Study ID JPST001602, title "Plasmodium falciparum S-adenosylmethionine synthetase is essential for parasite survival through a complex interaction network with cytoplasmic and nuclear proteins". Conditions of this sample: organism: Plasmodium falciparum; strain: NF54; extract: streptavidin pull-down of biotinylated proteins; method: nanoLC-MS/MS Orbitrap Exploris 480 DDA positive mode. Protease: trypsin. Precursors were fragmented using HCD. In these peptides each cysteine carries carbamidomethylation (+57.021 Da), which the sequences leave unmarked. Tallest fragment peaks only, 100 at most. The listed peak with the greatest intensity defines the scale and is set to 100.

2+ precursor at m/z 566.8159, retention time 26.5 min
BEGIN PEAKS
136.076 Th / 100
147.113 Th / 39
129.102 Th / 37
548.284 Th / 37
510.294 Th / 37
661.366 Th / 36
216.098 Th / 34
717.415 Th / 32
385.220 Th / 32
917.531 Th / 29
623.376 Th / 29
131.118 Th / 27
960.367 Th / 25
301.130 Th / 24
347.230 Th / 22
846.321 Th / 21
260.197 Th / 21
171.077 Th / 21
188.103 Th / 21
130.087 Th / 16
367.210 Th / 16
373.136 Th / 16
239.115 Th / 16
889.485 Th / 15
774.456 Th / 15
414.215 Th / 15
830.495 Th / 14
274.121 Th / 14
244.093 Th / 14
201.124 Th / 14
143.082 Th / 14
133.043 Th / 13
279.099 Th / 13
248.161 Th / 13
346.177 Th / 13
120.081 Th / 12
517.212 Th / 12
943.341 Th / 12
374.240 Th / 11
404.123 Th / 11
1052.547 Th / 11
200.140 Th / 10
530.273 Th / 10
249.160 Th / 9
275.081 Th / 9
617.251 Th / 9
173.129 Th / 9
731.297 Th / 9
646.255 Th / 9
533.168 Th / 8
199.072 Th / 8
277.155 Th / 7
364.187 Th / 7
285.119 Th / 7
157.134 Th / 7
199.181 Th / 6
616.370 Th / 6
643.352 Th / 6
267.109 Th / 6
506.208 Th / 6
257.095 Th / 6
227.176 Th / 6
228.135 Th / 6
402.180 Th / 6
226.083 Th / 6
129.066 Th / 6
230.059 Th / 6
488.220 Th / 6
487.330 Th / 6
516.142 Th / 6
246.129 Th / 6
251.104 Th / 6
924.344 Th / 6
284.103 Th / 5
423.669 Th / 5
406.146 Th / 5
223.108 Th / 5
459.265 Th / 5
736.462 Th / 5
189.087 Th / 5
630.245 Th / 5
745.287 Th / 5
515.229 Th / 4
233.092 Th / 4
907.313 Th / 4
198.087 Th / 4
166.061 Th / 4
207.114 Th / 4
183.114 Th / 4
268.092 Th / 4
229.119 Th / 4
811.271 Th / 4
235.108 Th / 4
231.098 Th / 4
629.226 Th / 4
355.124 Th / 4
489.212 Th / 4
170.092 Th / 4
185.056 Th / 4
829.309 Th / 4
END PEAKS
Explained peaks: 129.102 -> y1-18; 130.087 -> y1-17; 147.113 -> y1; 188.103 -> a2; 198.087 -> b2-18; 199.072 -> b2-17; 216.098 -> b2; 260.197 -> y2; 285.119 -> b3-18; 374.240 -> y3; 459.265 -> y8^2; 616.370 -> y5; 717.415 -> y6; 830.495 -> y7; 917.531 -> y8
Putative peptide: NTSLTEINLK - firm
Elemental formula: C48H85N13O18 | Theoretical neutral mass: 1131.6136 Da | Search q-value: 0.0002 | Neutral mass: 1131.617 Da
Probable second peptide in the scan: LCNEEYDILYHTK (3+), giving 248.161 -> y2; 274.121 -> b2; 385.220 -> y3; 517.212 -> b4; 548.284 -> y4; 646.255 -> b5; 661.366 -> y5; 774.456 -> y6; 889.485 -> y7; 924.344 -> b7; 1052.547 -> y8